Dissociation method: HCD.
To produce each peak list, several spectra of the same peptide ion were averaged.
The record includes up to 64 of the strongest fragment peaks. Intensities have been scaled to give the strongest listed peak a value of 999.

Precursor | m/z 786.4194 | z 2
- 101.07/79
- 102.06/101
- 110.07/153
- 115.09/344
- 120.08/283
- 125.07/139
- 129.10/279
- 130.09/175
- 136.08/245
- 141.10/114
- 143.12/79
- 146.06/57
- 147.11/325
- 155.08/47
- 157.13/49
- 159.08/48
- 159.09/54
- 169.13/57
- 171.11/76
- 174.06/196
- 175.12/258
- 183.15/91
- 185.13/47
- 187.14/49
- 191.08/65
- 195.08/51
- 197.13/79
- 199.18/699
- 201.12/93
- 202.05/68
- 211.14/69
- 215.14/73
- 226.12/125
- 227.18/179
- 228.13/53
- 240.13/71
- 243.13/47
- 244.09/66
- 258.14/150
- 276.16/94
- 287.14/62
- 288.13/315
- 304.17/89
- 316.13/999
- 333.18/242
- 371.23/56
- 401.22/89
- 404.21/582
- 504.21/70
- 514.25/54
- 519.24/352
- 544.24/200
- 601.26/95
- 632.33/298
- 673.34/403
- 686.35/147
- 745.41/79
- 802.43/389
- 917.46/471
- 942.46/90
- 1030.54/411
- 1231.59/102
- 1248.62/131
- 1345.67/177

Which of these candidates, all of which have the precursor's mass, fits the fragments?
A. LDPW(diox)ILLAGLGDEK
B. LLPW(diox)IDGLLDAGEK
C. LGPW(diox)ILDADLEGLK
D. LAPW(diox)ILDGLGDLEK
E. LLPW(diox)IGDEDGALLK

B, LLPW(diox)IDGLLDAGEK.

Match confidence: near certain
Ion assignments:
* 147.11 = y1
* 276.16 = y2
* 333.18 = y3
* 404.21 = y4
* 519.24 = y5
* 632.33 = y6
* 745.41 = y7
* 802.43 = y8
* 917.46 = y9
* 1030.54 = y10
* 1248.62 = y11
* 1345.67 = y12
* 673.34 = y12++
* 227.18 = b2
* 129.10 = y1-H2O
* 130.09 = y1-NH3
* 258.14 = y2-H2O
* 1231.59 = y11-NH3
* 199.18 = a2
* 143.12 = internal GL-CO
* 171.11 = internal GL
* 183.15 = internal LP-CO
* 211.14 = internal LP
* 244.09 = internal DAG
* 288.13 = internal PW(diox)-CO
* 316.13 = internal PW(diox)
* 504.21 = internal W(diox)IDG
* 544.24 = internal PW(diox)ID
* 601.26 = internal PW(diox)IDG
* 102.06 = Imm-E
* 159.09 = Imm-W